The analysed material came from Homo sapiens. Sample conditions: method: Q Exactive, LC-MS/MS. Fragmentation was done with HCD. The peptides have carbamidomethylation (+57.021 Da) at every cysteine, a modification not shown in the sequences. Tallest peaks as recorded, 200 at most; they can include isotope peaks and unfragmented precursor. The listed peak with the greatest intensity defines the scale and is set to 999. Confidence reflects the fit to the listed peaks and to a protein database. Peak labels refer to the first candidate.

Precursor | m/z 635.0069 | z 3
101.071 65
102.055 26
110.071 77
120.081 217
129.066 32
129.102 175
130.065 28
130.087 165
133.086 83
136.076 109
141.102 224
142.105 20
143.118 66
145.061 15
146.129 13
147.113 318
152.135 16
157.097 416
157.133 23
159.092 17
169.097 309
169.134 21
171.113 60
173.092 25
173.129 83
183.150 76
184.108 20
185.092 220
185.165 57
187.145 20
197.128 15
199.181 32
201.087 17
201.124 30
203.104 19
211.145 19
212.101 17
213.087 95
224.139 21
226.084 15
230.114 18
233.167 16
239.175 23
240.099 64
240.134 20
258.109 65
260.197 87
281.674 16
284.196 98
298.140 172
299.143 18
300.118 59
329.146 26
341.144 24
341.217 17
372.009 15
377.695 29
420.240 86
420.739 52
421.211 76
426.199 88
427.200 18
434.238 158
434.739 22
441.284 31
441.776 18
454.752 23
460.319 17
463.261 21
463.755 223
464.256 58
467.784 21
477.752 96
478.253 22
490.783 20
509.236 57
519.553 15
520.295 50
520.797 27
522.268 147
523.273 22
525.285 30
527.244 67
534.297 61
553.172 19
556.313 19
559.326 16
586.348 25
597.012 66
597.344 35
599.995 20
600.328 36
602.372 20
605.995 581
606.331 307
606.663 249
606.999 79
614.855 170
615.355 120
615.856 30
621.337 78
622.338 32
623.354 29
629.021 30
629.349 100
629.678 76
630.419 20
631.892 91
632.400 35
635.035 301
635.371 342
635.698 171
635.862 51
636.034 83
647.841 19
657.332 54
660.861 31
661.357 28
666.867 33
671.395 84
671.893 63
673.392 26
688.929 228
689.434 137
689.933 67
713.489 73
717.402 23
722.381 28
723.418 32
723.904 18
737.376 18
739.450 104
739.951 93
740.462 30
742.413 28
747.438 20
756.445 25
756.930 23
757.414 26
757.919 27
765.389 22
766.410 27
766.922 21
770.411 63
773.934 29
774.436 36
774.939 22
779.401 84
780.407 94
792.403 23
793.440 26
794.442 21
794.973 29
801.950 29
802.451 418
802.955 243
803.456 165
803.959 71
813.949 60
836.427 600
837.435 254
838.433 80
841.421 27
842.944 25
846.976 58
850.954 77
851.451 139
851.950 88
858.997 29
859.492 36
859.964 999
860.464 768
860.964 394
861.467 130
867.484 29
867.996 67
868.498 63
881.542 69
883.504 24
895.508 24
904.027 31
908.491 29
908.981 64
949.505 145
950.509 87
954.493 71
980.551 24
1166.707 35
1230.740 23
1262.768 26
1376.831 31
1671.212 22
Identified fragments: 522.27 [y_4], 621.34 [y_5 +V], 722.38 [y_6 +T], 779.40 [y_7 +G], 836.43 [y_8 +G], 949.51 [y_9 +L], 666.87 [y_12^2 +RNI], 723.42 [y_13^2 +I], 773.93 [y_14^2 +T], 802.45 [y_15^2 +G], 859.96 [y_16^2 +N[Deamidated]], 908.49 [y_17^2 +P], 606.00 [y_17^3], 185.09 [b_2 +SP], 300.12 [b_3 +N[Deamidated]], 841.42 [b_8], 421.21 [b_8^2], 954.49 [b_9 +I], 477.75 [b_9^2], 534.30 [b_10^2 +L], 201.09 [y_2-18], 793.44 [y_15-18^2], 850.95 [y_16-18^2], 851.45 [y_16-17^2], 525.29 [b_10-18^2], 157.10 [a_2], 143.12 [int LG-28], 171.11 [int LG], 173.13 [int TV-28], 201.12 [int TV], 213.09 [int PN[Deamidated]], 284.20 [int ILG], 341.22 [int NIL], 102.06 [E immonium], 120.08 [F immonium], 478.25 [b_9^2 isotope], 523.27 [y_4 isotope], 606.33 [y_17^3 isotope], 606.66 [y_17^3 2nd isotope], 607.00 [y_17^3 3rd isotope], 622.34 [y_5 isotope], 774.44 [y_14^2 isotope], 774.94 [y_14^2 2nd isotope], 802.96 [y_15^2 isotope], 803.46 [y_15^2 2nd isotope], 803.96 [y_15^2 3rd isotope], 837.44 [y_8 isotope], 838.43 [y_8 2nd isotope], 851.95 [y_16-17^2 isotope], 860.46 [y_16^2 isotope], 860.96 [y_16^2 2nd isotope], 861.47 [y_16^2 3rd isotope], 950.51 [y_9 isotope]
Suggested sequence: SPN[Deamidated]GTIRNILGGTVFREA
Estimated confidence: 0.99
Molecular formula: C82H135N25O27
Theoretical neutral mass: 1901.9959 Da
Precursor error: +1.5 ppm
Backbone bonds with an ion: 13 of 17
Source protein: Isocitrate dehydrogenase [NADP] cytoplasmic (IDH1, O75874)
Protein positions: 94-111
Order taken from the database: R7-N8, F15-A18